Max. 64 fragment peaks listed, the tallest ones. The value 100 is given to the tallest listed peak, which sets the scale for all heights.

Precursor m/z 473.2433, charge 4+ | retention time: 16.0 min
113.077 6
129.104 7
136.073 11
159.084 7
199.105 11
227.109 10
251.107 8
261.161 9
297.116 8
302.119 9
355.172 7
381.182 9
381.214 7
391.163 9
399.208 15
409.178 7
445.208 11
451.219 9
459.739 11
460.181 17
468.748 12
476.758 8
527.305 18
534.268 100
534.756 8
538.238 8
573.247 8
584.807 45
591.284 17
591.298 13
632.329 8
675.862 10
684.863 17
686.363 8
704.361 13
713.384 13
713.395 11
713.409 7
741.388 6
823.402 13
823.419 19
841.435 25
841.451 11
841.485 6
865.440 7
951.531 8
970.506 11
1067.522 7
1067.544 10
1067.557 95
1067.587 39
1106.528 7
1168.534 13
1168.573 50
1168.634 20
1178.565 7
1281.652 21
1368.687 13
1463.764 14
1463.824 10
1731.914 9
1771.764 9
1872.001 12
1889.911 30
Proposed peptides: {"ASSYLSLTPEQWKSHR": "very high"}
Modifications: none | Theoretical neutral mass: 1888.9432 Da | Explained intensity: 53% | Bonds covered: 11 of 15 | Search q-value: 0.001 | Precursor neutral mass: 1888.944 Da | Order not shown by the fragments: A1-S2, S3-Y4, S14-R16
Explained peaks:
113.077 6 n/a
129.104 7 n/a
136.073 11 imm Y
159.084 7 n/a
199.105 11 internal TP
227.109 10 n/a
251.107 8 internal SY
261.161 9 n/a
297.116 8 n/a
302.119 9 n/a
355.172 7 n/a
381.182 9 a4+
381.214 7 y3-H2O+
391.163 9 b4-H2O+
399.208 15 y3+
409.178 7 b4+
445.208 11 n/a
451.219 9 internal SSYL
459.739 11 n/a
460.181 17 n/a
468.748 12 p-H2O++++
476.758 8 y7-H2O++
527.305 18 y4+
534.268 100 y8++
534.756 8 n/a
538.238 8 n/a
573.247 8 n/a
584.807 45 y9++
591.284 17 b6-H2O+
591.298 13 n/a
632.329 8 y10-H2O++
675.862 10 y11-H2O++
684.863 17 y11++
686.363 8 n/a
704.361 13 b7-H2O+
713.384 13 y5+
713.395 11 n/a
713.409 7 n/a
741.388 6 y12++
823.402 13 n/a
823.419 19 b8+
841.435 25 y6+
841.451 11 n/a
841.485 6 n/a
865.440 7 n/a
951.531 8 n/a
970.506 11 y7+
1067.522 7 n/a
1067.544 10 y8+
1067.557 95 n/a
1067.587 39 n/a
1106.528 7 n/a
1168.534 13 n/a
1168.573 50 y9+
1168.634 20 n/a
1178.565 7 n/a
1281.652 21 y10+
1368.687 13 y11+
1463.764 14 y12-H2O+
1463.824 10 n/a
1731.914 9 y14+
1771.764 9 n/a
1872.001 12 n/a
1889.911 30 n/a

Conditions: The sample under study is from Homo sapiens. Conditions of this sample: run type: fraction series; strain: IHW09093; material: HLA-homozygous B lymphoblastoid cells; medium: RPMI with 15% fetal bovine serum and sodium pyruvate; extract: HLA-DQ-bound peptides (SPVL3 antibody affinity eluate); fraction: RP-HPLC fraction 21. Keep in mind that nobody digested this sample with a protease before measuring it. Acquisition was done on TripleTOF 5600.